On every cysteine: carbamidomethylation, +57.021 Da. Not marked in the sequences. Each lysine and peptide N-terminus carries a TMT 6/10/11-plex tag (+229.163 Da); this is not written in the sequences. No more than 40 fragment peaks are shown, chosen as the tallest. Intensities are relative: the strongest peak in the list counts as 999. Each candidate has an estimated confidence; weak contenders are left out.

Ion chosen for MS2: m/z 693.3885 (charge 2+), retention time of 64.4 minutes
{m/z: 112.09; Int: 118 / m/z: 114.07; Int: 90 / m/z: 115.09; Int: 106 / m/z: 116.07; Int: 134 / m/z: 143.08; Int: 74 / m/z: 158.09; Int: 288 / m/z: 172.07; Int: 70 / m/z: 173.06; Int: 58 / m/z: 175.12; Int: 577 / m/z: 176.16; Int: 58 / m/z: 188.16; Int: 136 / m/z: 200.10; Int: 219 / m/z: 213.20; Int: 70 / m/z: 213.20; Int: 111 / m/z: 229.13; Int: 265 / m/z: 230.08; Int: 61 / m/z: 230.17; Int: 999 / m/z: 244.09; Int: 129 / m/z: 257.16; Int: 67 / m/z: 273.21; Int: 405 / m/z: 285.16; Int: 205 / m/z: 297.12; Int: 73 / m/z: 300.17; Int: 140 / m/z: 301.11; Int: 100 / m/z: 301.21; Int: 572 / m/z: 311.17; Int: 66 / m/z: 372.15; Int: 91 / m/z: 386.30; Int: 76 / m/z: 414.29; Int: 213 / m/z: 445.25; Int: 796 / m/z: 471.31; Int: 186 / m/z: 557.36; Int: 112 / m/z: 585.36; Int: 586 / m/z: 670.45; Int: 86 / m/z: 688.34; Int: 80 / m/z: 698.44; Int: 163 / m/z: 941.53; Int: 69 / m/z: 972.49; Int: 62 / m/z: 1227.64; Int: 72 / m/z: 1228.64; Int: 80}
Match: ALGNIAGDGAAAR (99%)
Modifications: only the fixed ones
Elemental formula: C55[13C]4H101N18[15N]O19
Calculated monoisotopic mass: 1384.7626 Da
Error: -0.1 ppm
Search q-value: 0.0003
Protein: Importin subunit alpha (Pen, P52295)
Residues: 178-190
Observed mass: 1384.762 Da
Peptide ends: one end was not made by the enzyme
Annotated peaks: y(1) +R 175.12, y(5) 445.25, y(8) +AGD 688.34, y(11) +GNI 972.49, b(1) +A 301.21, b(2) +L 414.29, b(3) +G 471.31, b(4) +N 585.36, b(5) +I 698.44, b(8) +AGD 941.53, y(1)-NH3 158.09, y(2)-NH3 229.13, y(3)-NH3 300.17, a(1) 273.21, a(2) 386.30, a(4) 557.36, a(5) 670.45, int. AA-CO 115.09, int. AA 143.08, int. GN 172.07, int. GD 173.06, int. GAA 200.10, int. GDG 230.08, int. AGD 244.09, int. LGN 285.16, int. AGDG 301.11, imm(R-NH3) 112.09, tag ion 230.17

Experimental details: Sample from Drosophila melanogaster. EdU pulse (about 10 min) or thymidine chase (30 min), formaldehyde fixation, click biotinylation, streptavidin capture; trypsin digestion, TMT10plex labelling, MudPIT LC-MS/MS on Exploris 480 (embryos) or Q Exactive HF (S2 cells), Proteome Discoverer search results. Recorded for this sample: material: whole embryos; time: 3-5 h after egg laying (post-MZT); extract: iPOND streptavidin pull-down of EdU-labelled nascent chromatin; multiplexed conditions: EdU pulse and thymidine chase replicates. The protease here was trypsin. The technique used to fragment the peptides was HCD.